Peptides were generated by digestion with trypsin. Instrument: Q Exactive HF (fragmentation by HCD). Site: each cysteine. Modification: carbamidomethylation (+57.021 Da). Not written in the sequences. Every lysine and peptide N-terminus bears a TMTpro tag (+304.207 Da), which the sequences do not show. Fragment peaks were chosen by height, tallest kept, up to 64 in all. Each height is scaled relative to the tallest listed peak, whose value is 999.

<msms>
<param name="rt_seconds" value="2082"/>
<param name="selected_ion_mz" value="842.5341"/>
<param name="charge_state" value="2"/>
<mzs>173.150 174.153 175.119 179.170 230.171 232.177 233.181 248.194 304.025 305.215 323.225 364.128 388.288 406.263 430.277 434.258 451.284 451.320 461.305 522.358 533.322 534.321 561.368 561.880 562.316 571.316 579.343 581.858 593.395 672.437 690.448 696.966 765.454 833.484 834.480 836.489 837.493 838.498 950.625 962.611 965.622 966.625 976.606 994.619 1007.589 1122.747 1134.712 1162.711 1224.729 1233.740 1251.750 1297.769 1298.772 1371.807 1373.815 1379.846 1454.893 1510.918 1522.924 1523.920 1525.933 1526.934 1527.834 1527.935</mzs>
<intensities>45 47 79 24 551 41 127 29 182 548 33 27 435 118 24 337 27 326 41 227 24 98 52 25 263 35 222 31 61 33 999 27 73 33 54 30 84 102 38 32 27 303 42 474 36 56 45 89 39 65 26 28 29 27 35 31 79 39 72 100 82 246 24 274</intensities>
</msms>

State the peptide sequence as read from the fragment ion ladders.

Given a precursor m/z of 842.5341 and a charge of 2+, the neutral mass equals 1683.054 Da.

y ladder from the C-terminus, baseline water + proton = 19.018:
y1 451.320: +432.302 = K(+304.21)
y2 522.358: +71.038 = A
y3 593.395: +71.037 = A
y4 690.448: +97.053 = P
y5 1122.747: +432.299 = K(+304.21)
Spacing between the final y ion and MH+: 561.31 = a gap (could be A + W, or E + Q, after taking off the terminal +304.21, in either order)

Beginning at a proton (1.007), read the b ions from the N-terminus:
b1 434.258: +433.251 = E with the terminal +304.21
b2 562.316: +128.058 = Q
b3 994.619: +432.303 = K(+304.21)
b5 1162.711: +168.092 = a gap (could be A + P, in either order)
b6 1233.740: +71.029 = A
The whole peptide (MH+ - H2O) lies 432.31 above the last b ion, matching K(+304.21)

The spectrum is assigned to EQKPAAK, calculated mass 1683.050 Da.

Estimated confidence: 0.99
Annotated peaks: 305.215 intact tag, 406.263 a1, 434.258 b1, 451.320 y1, 522.358 y2, 534.321 a2, 561.368 internal-QK, 561.880 y5++, 562.316 b2, 581.858 b5++, 593.395 y3, 672.437 y4-H2O, 690.448 y4, 966.625 a3, 976.606 b3-H2O, 994.619 b3, 1122.747 y5, 1134.712 a5, 1162.711 b5, 1233.740 b6